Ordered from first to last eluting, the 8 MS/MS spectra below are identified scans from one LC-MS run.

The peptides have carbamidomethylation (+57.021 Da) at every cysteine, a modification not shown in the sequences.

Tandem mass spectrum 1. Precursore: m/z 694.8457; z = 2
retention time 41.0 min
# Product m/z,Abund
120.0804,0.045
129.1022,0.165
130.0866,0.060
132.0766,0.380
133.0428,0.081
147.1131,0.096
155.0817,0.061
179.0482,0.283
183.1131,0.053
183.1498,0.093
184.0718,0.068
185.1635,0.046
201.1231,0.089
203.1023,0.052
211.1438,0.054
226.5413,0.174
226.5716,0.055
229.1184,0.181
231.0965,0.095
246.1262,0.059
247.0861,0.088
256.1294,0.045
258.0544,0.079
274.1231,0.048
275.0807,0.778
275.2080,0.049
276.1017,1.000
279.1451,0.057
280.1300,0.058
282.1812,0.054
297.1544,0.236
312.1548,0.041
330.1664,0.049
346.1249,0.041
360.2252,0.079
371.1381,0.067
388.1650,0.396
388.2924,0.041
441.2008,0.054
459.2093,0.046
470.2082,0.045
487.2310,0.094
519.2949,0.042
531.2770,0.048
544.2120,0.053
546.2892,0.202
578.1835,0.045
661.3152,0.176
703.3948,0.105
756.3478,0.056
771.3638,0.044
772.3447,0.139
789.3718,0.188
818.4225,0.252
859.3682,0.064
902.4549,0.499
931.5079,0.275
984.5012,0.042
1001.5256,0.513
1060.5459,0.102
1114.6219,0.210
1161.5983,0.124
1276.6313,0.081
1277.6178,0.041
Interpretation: NCIVLQDGENVK
Match probability: 99%
Mods: only the fixed ones
Precursor mass error: +0.2 ppm
Share of listed intensity explained: 46%
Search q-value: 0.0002
Precursor neutral mass: 1387.677 Da
Fragment matches:
  147.1131 y1
  360.2252 y3
  546.2892 y5
  661.3152 y6
  789.3718 y7
  902.4549 y8
  1001.5256 y9
  1114.6219 y10
  275.0807 b2
  388.1650 b3
  487.2310 b4
  129.1022 y1-H2O
  130.0866 y1-NH3
  771.3638 y7-H2O
  772.3447 y7-NH3
  984.5012 y9-NH3
  258.0544 b2-NH3
  371.1381 b3-NH3
  470.2082 b4-NH3
  247.0861 a2
  246.1262 CI-CO internal
  274.1231 CI internal
  133.0428 imm(C(cam))

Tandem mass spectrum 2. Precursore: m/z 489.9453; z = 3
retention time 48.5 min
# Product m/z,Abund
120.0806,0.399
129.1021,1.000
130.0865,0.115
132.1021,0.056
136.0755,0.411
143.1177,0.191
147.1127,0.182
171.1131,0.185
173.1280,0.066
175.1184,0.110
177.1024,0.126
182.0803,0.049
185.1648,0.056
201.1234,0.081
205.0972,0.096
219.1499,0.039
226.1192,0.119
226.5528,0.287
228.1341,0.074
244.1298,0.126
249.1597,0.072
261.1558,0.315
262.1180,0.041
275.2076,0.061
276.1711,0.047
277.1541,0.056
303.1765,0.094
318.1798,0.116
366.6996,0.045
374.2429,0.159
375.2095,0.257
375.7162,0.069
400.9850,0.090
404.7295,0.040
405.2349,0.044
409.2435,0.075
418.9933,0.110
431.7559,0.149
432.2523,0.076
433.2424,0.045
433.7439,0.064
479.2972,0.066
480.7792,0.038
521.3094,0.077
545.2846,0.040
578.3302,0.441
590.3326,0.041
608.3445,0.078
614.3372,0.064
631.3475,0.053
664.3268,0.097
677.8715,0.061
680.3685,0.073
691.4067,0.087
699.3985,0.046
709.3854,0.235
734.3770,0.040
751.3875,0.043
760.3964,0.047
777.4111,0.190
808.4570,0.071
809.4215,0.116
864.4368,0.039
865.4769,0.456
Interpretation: IKKDEYLGFLNK
Match probability: 99%
Mods: none
Precursor mass error: +0.5 ppm
Share of listed intensity explained: 45%
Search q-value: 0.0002
Precursor neutral mass: 1466.814 Da
Fragment matches:
  147.1127 y1
  261.1558 y2
  374.2429 y3
  521.3094 y4
  578.3302 y5
  691.4067 y6
  677.8715 y11 2+
  777.4111 b6
  129.1021 y1-H2O
  130.0865 y1-NH3
  244.1298 y2-NH3
  760.3964 b6-NH3
  318.1798 LGF internal
  120.0806 imm(F)
  136.0755 imm(Y)

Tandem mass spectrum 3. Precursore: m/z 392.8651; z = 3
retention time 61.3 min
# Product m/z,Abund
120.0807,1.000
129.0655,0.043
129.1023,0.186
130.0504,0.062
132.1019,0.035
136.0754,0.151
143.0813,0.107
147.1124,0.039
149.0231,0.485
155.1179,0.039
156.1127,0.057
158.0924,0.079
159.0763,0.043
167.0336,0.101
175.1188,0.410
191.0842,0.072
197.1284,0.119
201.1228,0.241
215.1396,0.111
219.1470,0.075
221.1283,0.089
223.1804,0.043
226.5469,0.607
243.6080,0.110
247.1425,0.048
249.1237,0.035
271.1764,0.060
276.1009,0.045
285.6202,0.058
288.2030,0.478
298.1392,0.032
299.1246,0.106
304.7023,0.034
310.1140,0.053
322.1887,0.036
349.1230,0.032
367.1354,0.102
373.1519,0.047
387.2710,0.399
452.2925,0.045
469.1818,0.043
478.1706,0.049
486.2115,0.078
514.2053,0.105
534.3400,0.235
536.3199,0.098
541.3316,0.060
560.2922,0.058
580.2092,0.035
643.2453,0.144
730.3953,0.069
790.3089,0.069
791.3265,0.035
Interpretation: GDHGFEFVLR
Match probability: 99%
Mods: none
Precursor mass error: +0.9 ppm
Share of listed intensity explained: 48%
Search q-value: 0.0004
Precursor neutral mass: 1175.573 Da
Fragment matches:
  175.1188 y1
  288.2030 y2
  387.2710 y3
  534.3400 y4
  310.1140 b3
  367.1354 b4
  514.2053 b5
  643.2453 b6
  790.3089 b7
  158.0924 y1-NH3
  271.1764 y2-NH3
  349.1230 b4-H2O
  486.2115 a5
  219.1470 FV-CO internal
  247.1425 FV internal
  120.0807 imm(F)

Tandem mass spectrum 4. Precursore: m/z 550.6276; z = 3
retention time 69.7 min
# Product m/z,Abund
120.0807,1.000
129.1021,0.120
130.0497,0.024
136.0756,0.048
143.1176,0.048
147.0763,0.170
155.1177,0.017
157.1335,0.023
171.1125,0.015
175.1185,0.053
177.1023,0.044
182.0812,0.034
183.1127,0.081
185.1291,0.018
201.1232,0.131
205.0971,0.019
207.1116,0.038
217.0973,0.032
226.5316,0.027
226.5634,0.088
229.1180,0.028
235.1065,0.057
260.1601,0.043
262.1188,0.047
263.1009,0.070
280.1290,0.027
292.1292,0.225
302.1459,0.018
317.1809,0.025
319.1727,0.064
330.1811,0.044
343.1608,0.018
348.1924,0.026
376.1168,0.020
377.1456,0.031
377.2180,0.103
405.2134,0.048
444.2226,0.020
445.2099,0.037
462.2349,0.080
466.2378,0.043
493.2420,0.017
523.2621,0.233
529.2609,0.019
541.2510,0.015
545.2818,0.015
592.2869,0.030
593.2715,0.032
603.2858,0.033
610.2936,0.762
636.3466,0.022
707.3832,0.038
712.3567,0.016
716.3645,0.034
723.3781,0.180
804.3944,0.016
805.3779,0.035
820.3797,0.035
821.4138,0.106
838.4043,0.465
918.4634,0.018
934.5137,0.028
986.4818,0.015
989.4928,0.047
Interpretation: KVMEDILNAFREGK
Match probability: 90%
Mods: none
Precursor mass error: +0.2 ppm
Share of listed intensity explained: 27%
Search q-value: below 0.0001
Precursor neutral mass: 1648.861 Da
Fragment matches:
  636.3466 y5
  707.3832 y6
  821.4138 y7
  934.5137 y8
  603.2858 b5
  302.1459 b5 2+
  716.3645 b6
  129.1021 y1-H2O
  804.3944 y7-NH3
  376.1168 MED internal
  120.0807 imm(F)

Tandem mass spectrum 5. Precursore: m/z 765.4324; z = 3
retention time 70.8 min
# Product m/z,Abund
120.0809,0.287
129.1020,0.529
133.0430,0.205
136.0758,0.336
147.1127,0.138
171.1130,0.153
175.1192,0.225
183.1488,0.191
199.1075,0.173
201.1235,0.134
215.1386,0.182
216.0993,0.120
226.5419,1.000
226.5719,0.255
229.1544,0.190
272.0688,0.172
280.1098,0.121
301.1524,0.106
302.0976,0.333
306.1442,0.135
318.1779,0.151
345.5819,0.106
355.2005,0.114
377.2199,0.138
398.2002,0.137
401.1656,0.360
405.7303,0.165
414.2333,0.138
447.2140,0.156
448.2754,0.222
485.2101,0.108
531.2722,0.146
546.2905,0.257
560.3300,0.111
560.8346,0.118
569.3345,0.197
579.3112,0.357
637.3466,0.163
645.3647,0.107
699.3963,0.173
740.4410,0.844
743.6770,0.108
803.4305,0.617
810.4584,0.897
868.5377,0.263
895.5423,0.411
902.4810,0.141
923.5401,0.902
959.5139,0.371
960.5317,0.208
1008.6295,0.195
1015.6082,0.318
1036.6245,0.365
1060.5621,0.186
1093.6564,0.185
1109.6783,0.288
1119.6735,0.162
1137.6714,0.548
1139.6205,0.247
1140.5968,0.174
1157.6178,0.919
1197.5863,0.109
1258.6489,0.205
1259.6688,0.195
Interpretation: IRAGGAGLGGILTPTGVGTVVENGK
Match probability: 99%
Mods: none
Precursor mass error: -0.0 ppm
Share of listed intensity explained: 57%
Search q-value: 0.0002
Precursor neutral mass: 2293.275 Da
Fragment matches:
  147.1127 y1
  318.1779 y3
  447.2140 y4
  546.2905 y5
  645.3647 y6
  803.4305 y8
  902.4810 y9
  959.5139 y10
  1060.5621 y11
  1157.6178 y12
  579.3112 y12 2+
  1258.6489 y13
  377.2199 b9 2+
  810.4584 b10
  405.7303 b10 2+
  923.5401 b11
  1036.6245 b12
  1137.6714 b13
  569.3345 b13 2+
  129.1020 y1-H2O
  301.1524 y3-NH3
  1139.6205 y12-H2O
  1140.5968 y12-NH3
  1119.6735 b13-H2O
  560.3300 b13-H2O 2+
  560.8346 b13-NH3 2+
  895.5423 a11
  1008.6295 a12
  1109.6783 a13
  171.1130 GL internal
  199.1075 TP internal
  201.1235 TV internal
  215.1386 LT internal

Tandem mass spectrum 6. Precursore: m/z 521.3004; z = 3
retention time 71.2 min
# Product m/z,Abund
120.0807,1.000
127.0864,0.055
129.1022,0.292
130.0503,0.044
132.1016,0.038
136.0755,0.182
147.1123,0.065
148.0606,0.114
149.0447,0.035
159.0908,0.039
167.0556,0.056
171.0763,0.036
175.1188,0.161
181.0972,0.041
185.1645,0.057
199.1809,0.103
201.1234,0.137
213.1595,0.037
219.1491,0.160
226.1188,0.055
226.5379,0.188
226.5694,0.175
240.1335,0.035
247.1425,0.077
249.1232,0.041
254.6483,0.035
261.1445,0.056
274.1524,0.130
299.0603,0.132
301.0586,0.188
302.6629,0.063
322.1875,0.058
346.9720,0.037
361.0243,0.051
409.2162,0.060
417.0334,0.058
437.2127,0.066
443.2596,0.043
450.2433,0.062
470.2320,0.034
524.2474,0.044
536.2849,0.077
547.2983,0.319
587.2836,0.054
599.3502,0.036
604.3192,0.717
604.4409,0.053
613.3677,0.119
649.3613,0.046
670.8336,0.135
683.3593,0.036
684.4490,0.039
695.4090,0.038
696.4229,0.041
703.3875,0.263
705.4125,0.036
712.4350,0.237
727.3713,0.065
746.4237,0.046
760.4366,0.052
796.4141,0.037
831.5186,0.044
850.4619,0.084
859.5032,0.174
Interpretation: KSNLIGVFVGPQFR
Match probability: 99%
Mods: none
Precursor mass error: +1.1 ppm
Share of listed intensity explained: 53%
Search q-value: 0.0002
Precursor neutral mass: 1560.879 Da
Fragment matches:
  175.1188 y1
  322.1875 y2
  450.2433 y3
  547.2983 y4
  274.1524 y4 2+
  604.3192 y5
  302.6629 y5 2+
  703.3875 y6
  850.4619 y7
  443.2596 b4
  613.3677 b6
  712.4350 b7
  859.5032 b8
  695.4090 b7-NH3
  219.1491 VF-CO internal
  226.1188 PQ internal
  247.1425 VF internal
  120.0807 imm(F)

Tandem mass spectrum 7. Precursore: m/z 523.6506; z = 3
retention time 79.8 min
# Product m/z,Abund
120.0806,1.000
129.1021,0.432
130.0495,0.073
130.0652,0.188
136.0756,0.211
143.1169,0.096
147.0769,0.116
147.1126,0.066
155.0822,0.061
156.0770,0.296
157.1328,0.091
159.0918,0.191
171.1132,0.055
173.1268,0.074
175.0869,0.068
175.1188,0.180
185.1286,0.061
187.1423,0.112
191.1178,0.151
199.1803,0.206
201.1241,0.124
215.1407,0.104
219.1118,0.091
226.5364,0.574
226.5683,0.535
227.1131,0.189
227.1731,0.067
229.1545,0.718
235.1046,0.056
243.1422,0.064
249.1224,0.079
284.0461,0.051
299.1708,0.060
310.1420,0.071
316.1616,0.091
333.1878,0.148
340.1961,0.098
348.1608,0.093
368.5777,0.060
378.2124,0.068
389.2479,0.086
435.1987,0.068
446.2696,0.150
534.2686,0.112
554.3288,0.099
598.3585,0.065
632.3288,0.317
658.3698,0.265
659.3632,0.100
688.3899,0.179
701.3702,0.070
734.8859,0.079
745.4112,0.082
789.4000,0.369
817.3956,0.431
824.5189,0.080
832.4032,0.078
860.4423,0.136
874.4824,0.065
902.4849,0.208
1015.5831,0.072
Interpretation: LIKLQIDLGELGTR
Match probability: 90%
Mods: none
Precursor mass error: +0.1 ppm
Share of listed intensity explained: 14%
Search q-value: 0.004
Precursor neutral mass: 1567.930 Da
Fragment matches:
  175.1188 y1
  333.1878 y3
  446.2696 y4
  632.3288 y6
  745.4112 y7
  860.4423 y8
  227.1731 b2
  824.5189 b7
  316.1616 y3-NH3
  199.1803 a2

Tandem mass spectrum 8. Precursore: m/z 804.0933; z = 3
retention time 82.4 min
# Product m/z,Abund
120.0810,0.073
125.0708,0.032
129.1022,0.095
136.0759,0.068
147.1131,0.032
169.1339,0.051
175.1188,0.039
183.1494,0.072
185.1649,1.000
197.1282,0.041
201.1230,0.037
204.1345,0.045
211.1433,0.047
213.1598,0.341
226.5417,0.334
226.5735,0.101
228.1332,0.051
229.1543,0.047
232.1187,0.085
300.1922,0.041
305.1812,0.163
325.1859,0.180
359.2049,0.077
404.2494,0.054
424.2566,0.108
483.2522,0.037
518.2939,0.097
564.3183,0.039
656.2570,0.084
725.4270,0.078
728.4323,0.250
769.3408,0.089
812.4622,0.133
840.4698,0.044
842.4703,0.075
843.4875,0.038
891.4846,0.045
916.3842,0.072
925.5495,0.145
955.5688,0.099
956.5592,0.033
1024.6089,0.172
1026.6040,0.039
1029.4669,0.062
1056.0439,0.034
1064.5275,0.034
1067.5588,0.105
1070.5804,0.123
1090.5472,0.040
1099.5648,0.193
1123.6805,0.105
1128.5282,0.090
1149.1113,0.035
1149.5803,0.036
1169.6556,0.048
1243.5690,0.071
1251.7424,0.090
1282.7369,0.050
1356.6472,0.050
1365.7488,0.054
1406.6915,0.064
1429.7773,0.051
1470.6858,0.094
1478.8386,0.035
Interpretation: IVSGGTDTHLM(+15.99)LVDLNPLNVTGK
Match probability: 99%
Mods: oxidation on M11
Precursor mass error: +0.3 ppm
Share of listed intensity explained: 58%
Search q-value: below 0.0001
Precursor neutral mass: 2409.258 Da
Fragment matches:
  147.1131 y1
  204.1345 y2
  305.1812 y3
  404.2494 y4
  518.2939 y5
  728.4323 y7
  842.4703 y8
  955.5688 y9
  1070.5804 y10
  1169.6556 y11
  1282.7369 y12
  1429.7773 y13
  840.4698 y15 2+
  1056.0439 y20 2+
  1099.5648 y21 2+
  1149.1113 y22 2+
  213.1598 b2
  300.1922 b3
  1128.5282 b11
  129.1022 y1-H2O
  1067.5588 y21-CH4SO 2+
  1090.5472 y21-H2O 2+
  185.1649 a2
  183.1494 PL-CO internal
  201.1230 VT internal
  211.1433 PL internal
  228.1332 LN internal
  325.1859 LNP internal
  424.2566 PLNV internal

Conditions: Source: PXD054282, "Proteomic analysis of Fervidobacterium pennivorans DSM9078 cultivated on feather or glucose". The specimen is from Fervidobacterium pennivorans DSM 9078. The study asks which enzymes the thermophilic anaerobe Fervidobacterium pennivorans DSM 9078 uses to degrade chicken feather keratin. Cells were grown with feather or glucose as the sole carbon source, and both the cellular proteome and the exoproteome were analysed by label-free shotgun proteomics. Sample details: strain: DSM 9078; genome: CP003260. The proteins had been digested by trypsin. What were the spectra measured on? Orbitrap Exploris 480.